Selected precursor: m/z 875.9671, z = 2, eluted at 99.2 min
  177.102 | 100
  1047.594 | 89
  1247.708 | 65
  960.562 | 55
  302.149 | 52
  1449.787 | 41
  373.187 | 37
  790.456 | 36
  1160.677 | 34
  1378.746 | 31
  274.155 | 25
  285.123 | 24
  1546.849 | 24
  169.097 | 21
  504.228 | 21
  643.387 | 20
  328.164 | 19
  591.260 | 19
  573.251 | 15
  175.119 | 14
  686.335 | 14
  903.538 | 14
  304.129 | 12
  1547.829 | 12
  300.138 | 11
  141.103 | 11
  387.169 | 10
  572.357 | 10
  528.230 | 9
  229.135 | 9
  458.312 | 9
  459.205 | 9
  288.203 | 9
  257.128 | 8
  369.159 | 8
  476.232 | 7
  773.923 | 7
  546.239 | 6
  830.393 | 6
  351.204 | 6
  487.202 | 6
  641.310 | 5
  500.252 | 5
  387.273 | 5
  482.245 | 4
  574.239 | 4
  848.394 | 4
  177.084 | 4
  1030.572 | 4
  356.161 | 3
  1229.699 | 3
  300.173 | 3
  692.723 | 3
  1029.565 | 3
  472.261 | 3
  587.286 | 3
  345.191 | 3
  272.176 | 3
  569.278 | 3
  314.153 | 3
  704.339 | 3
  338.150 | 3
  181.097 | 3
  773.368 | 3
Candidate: [Carbamidomethyl]-FPAMSLSGLFANAVLR
ID confidence: more likely than not
Precursor neutral mass: 1749.920 Da
Fragment annotation:
  177.102 | 100 (a1)
  1047.594 | 89 (y10)
  1247.708 | 65 (y12)
  960.562 | 55 (y9)
  302.149 | 52 (b2)
  1449.787 | 41 (y14)
  373.187 | 37 (b3)
  790.456 | 36 (y7)
  1160.677 | 34 (y11)
  1378.746 | 31 (y13)
  274.155 | 25 (a2)
  285.123 | 24 (unassigned)
  1546.849 | 24 (y15)
  169.097 | 21 (internal PA)
  504.228 | 21 (b4)
  643.387 | 20 (y6)
  328.164 | 19 (unassigned)
  591.260 | 19 (b5)
  573.251 | 15 (b5-H2O)
  175.119 | 14 (y1)
  686.335 | 14 (b6-H2O)
  903.538 | 14 (y8)
  304.129 | 12 (unassigned)
  1547.829 | 12 (unassigned)
  300.138 | 11 (internal PAM)
  141.103 | 11 (internal PA-CO)
  387.169 | 10 (internal PAMS)
  572.357 | 10 (y5)
  528.230 | 9 (unassigned)
  229.135 | 9 (unassigned)
  458.312 | 9 (y4)
  459.205 | 9 (unassigned)
  288.203 | 9 (y2)
  257.128 | 8 (unassigned)
  369.159 | 8 (unassigned)
  476.232 | 7 (a4)
  773.923 | 7 (y15^2+)
  546.239 | 6 (unassigned)
  830.393 | 6 (b8-H2O)
  351.204 | 6 (unassigned)
  487.202 | 6 (unassigned)
  641.310 | 5 (unassigned)
  500.252 | 5 (internal PAMSL)
  387.273 | 5 (y3)
  482.245 | 4 (unassigned)
  574.239 | 4 (unassigned)
  848.394 | 4 (b8)
  177.084 | 4 (unassigned)
  1030.572 | 4 (y10-NH3)
  356.161 | 3 (unassigned)
  1229.699 | 3 (y12-H2O)
  300.173 | 3 (unassigned)
  692.723 | 3 (unassigned)
  1029.565 | 3 (unassigned)
  472.261 | 3 (unassigned)
  587.286 | 3 (internal PAMSLS)
  345.191 | 3 (a3)
  272.176 | 3 (unassigned)
  569.278 | 3 (unassigned)
  314.153 | 3 (unassigned)
  704.339 | 3 (b6)
  338.150 | 3 (unassigned)
  181.097 | 3 (unassigned)
  773.368 | 3 (b7-H2O)

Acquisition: The sample under study is from Bos taurus. The sample: material: anterior pituitary; time: 21 weeks of age. The proteins were cleaved with trypsin. The mass spectrometer used was Q Exactive HF, with HCD as the fragmentation method.